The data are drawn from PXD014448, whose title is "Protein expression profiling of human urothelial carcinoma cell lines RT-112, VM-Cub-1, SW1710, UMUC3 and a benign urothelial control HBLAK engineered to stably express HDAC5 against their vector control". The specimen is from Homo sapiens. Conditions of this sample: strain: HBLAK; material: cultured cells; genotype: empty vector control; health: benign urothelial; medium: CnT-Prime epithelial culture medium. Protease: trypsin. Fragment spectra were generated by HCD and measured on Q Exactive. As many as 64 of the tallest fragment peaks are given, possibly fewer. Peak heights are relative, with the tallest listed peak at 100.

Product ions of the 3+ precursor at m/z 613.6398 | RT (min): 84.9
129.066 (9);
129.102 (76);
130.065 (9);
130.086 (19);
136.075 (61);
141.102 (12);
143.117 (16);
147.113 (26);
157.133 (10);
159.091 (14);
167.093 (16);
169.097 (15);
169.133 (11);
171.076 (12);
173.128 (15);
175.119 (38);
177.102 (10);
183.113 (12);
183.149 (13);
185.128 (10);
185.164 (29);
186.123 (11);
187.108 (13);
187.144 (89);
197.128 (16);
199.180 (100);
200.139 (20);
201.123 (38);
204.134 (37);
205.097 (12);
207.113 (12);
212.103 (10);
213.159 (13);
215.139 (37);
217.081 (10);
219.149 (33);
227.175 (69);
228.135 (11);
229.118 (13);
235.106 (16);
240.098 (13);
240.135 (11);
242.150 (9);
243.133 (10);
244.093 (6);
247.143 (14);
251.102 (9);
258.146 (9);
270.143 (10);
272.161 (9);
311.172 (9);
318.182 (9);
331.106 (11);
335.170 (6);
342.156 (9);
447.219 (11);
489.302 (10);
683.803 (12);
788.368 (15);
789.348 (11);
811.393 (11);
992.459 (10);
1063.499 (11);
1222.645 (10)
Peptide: LLVFSTDAGFH[Carbamidomethyl]FAGDGK - 75%
Peaks accounted for: y_1-18 (129.102), y_1-17 (130.086), y_1 (147.113), y_2-18 (186.123), y_2-17 (187.108), a_2 (199.180), y_2 (204.134), b_2 (227.175), DAG internal (244.093), y_5 (447.219), y_13(2+) (683.803), y_7 (788.368), y_9 (992.459), y_10 (1063.499)